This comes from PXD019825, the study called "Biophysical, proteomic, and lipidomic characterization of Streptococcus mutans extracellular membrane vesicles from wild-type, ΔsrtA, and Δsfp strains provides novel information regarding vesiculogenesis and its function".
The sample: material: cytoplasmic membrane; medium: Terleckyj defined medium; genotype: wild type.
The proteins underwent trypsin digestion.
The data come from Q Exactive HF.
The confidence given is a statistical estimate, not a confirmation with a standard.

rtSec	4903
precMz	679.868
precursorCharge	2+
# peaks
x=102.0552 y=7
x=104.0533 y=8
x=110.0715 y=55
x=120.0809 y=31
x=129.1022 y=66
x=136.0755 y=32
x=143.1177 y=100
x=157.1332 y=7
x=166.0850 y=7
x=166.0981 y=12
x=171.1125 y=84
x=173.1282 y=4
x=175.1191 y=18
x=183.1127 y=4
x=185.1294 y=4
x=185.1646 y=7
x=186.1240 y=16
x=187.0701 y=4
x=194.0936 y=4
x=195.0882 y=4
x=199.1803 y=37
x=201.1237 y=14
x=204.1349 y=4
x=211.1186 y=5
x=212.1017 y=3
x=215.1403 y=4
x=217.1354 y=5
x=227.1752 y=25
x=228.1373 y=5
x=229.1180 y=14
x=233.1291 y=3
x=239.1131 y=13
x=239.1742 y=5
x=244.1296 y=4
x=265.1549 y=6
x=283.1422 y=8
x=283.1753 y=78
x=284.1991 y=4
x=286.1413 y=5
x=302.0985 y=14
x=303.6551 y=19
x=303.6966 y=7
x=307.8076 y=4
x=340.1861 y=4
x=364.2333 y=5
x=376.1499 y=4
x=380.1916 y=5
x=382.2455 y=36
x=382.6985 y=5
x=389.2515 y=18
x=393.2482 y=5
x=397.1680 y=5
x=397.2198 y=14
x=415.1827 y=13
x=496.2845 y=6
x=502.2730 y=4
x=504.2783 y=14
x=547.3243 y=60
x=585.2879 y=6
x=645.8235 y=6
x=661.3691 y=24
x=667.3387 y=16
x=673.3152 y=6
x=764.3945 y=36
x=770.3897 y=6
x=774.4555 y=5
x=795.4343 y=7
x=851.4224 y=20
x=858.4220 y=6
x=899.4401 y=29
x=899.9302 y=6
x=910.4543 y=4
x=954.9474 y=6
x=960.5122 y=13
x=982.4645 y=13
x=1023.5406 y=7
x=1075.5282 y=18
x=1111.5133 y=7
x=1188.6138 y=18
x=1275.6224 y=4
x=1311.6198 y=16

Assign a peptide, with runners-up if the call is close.
AVLDGEINPGKVF
Confidence in the match: very strong, 99%
Other candidates: n/a

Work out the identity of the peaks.
143.12 [a2] | 171.11 [b2] | 283.18 [int. PGK] | 547.32 [y5] | 382.25 [int. PGKV] | 120.08 [Imm-F] | 661.37 [y6] | 1075.53 [y10] | 1188.61 [y11] | 302.10 [int. DGE] | 397.22 [int. NPGK] | 415.18 [int. LDGE] | 960.51 [y9] | 166.09 [y1] | 102.06 [Imm-E] | 585.29 [b6] | 265.15 [y2] | 393.25 [y3] | 286.14 [int. LDG] | 774.46 [y7] | 284.20 [b3]

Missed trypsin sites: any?
The count is 1, after K11.

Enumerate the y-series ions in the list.
y1, y2, y3, y5, y6, y7, y9, y10 and y11.

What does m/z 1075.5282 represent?
mz=1075.5282; ion=y10; description=the last 10 residues (DGEINPGKVF), charge 1+